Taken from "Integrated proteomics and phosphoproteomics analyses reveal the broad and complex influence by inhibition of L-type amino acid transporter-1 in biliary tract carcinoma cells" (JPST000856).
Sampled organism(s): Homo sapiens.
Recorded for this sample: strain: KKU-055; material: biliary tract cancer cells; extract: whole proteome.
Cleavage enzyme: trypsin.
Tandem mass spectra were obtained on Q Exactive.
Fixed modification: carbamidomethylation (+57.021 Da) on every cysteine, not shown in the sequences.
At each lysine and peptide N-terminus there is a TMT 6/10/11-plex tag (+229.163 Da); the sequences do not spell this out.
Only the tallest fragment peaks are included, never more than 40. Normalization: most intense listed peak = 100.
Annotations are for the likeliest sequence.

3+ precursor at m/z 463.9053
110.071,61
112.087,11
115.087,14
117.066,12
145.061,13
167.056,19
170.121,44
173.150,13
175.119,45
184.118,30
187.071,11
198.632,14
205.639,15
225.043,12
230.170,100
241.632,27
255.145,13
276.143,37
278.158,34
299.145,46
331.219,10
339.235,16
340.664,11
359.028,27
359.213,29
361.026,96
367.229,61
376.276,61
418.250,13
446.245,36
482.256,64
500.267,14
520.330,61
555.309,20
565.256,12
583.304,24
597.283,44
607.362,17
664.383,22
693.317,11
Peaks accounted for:
y1 +K 376.276
y3 +GS 520.330
y4 +S 607.362
y5 +G 664.383
b1 +H 367.229
b1 2+ 184.118
b2 +D 482.256
b2 2+ 241.632
b3 +N(deam) 597.283
b3 2+ 299.145
a1 339.235
GS-CO internal 117.066
GS internal 145.061
EG internal 187.071
H immonium 110.071
whole tag 230.170
Ranked matches: {"HDN(deam)EGSGSK": "very high"}
Elemental formula: C51[13C]8H94N14[15N]2O22; Backbone bonds with an ion: 7 of 8; Protein: X-ray repair cross-complementing protein 6 (XRCC6, P12956); Location: 545-553; Residues the ladder does not order: G7-S8